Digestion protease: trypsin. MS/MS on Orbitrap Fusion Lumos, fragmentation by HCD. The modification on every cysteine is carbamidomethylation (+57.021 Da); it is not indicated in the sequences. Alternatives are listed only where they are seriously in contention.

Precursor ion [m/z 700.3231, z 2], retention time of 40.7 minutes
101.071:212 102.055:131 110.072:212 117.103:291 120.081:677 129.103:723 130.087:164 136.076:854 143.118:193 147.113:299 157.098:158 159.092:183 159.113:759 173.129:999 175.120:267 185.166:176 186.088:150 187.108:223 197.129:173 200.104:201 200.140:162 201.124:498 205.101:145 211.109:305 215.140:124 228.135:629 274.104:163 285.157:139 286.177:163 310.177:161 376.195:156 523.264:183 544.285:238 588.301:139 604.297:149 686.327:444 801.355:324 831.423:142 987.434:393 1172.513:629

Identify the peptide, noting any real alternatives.
- VQGQWDYFSNR	99%

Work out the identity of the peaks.
y(1) (175.12) | y(3) (376.20) | y(4) (523.26) | y(5) (686.33) | y(6) (801.36) | y(7) (987.43) | y(9) (1172.51) | b(2) (228.14) | b(3) (285.16) | b(2)-NH3 (211.11) | a(2) (200.14) | internal QG (186.09) | immonium Q (101.07) | immonium F (120.08) | immonium Y (136.08) | immonium W (159.09)

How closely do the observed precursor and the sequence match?
A theoretical m/z of 700.3231 puts the error at 0.0 ppm.